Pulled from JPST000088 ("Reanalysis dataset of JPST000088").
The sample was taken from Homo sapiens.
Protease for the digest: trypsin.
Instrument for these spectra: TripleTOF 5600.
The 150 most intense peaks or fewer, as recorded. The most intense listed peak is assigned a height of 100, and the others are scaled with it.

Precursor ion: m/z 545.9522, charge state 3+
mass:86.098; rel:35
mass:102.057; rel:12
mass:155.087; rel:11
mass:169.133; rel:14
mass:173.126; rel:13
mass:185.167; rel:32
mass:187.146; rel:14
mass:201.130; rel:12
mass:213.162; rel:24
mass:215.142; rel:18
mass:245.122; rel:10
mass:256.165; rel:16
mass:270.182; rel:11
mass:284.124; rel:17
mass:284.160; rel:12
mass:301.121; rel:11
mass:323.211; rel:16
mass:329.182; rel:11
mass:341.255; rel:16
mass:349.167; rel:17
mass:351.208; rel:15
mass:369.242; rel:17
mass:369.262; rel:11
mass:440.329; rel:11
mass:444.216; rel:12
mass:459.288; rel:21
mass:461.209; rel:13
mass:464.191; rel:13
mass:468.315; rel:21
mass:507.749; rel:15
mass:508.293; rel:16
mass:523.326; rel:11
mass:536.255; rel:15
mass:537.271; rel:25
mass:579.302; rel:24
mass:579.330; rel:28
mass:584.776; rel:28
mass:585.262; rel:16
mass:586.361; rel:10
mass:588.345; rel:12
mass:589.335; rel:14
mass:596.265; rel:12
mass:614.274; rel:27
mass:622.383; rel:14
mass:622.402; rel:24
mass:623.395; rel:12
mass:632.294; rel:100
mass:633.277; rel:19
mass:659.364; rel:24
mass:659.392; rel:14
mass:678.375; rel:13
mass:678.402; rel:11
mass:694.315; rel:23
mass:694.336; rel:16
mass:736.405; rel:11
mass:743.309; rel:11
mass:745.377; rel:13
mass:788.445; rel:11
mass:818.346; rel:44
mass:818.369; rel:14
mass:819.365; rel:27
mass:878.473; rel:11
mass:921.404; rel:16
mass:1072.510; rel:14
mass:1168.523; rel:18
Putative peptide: LVGVVPGPVGEPADSDK
P(correct): 0.99
Also possible: none found
Monoisotopic mass: 1634.8516 Da
Error: -10.2 ppm
Bonds covered: 10 of 16
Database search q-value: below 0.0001
Organism: Homo sapiens
Observed mass: 1634.835 Da
Order taken from the database: L1-V2, P8-V9, G10-E11, P12-A13, S15-K17
Matched peaks: [(349.167, "y3"), (464.191, "y4"), (632.294, "y6"), (818.346, "y8"), (507.749, "y10^2"), (536.255, "y11^2"), (1168.523, "y12"), (584.776, "y12^2"), (213.162, "b2"), (270.182, "b3"), (369.242, "b4"), (468.315, "b5"), (622.383, "b7"), (614.274, "y6-H2O"), (743.309, "y7-H2O"), (185.167, "a2"), (341.255, "a4"), (256.165, "internal-VGV"), (284.124, "internal-GEP"), (86.098, "imm(L/I)")]